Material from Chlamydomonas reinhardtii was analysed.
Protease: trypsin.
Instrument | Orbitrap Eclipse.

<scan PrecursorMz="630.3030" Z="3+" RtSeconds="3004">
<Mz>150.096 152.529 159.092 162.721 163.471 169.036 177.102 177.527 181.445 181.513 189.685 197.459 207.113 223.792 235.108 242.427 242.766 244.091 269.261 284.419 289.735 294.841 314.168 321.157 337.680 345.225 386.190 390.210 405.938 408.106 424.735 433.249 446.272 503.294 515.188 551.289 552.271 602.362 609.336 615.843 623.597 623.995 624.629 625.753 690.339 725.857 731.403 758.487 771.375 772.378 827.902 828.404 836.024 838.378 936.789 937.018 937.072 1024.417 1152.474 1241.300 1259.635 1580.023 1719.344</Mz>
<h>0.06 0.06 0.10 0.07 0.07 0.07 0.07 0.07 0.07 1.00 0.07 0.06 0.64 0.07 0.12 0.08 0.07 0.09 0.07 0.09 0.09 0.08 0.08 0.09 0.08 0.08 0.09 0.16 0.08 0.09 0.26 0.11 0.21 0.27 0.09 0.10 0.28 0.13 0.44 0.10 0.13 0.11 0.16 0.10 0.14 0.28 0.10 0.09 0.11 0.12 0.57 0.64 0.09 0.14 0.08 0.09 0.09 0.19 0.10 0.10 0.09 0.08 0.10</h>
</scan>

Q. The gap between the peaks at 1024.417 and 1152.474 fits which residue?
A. gap=128.057; residue=glutamine (Q); residue mass=128.059

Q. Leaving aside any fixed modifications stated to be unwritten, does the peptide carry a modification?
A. None.

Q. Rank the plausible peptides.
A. SFGFAHDFDQKYTLGR (prob. 99%)

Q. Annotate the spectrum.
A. y3 = 345.225; y4 = 446.272; y5 = 609.336; y7++ = 433.249; y11++ = 690.339; y12++ = 725.857; y14++ = 827.902; y14+++ = 552.271; b2 = 235.108; b9 = 1024.417; b10 = 1152.474; y7-NH3++ = 424.735; a2 = 207.113; p-NH3+++ = 624.629; int(HDFD) = 515.188; y14++ isotope = 828.404